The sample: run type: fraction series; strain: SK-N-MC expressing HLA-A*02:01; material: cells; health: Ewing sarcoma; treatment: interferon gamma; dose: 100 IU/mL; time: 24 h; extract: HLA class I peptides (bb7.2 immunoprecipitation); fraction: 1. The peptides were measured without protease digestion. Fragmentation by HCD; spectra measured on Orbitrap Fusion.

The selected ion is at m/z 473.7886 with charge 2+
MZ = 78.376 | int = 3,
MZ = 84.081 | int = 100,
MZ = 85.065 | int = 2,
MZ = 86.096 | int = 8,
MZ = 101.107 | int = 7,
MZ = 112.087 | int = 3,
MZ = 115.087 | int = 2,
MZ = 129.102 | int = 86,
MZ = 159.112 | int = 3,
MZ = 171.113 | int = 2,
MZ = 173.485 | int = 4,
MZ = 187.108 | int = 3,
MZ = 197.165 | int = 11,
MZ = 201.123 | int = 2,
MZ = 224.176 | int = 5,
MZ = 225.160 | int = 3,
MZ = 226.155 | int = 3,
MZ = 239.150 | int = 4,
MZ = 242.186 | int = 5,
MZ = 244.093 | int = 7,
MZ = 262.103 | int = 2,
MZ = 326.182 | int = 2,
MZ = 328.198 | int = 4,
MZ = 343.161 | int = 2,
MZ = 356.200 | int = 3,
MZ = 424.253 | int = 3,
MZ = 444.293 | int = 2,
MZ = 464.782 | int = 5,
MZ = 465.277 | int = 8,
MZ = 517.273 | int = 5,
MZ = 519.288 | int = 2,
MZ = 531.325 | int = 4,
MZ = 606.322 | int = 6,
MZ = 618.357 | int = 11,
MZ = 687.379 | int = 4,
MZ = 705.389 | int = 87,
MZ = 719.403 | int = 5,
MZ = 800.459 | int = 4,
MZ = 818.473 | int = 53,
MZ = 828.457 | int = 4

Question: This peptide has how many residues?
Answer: 9 residues.

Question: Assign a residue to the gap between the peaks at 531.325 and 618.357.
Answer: That is a gap of 87.032, so it matches serine (S) (residue mass 87.032).

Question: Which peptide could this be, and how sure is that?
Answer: KLSSSVRAV (confidence 99%)

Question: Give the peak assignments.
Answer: imm K-17 at 84.08 | imm L/I at 86.10 | a1 at 101.11 | imm R-17 at 112.09 | internal SV-28 at 159.11 | y2-18 at 171.11 | internal SV at 187.11 | internal LS at 201.12 | b2-18 at 224.18 | b2-17 at 225.16 | b2 at 242.19 | internal SSS-18 at 244.09 | internal SSS at 262.10 | y3-17 at 328.20 | y4 at 444.29 | parent-18^2 at 464.78 | parent-17^2 at 465.28 | y5 at 531.33 | y6 at 618.36 | y7-18 at 687.38 | y7 at 705.39 | y8-18 at 800.46 | y8 at 818.47

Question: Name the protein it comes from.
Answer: YTH domain-containing protein 1 (YTHDC1, Q96MU7), residues 332 to 340.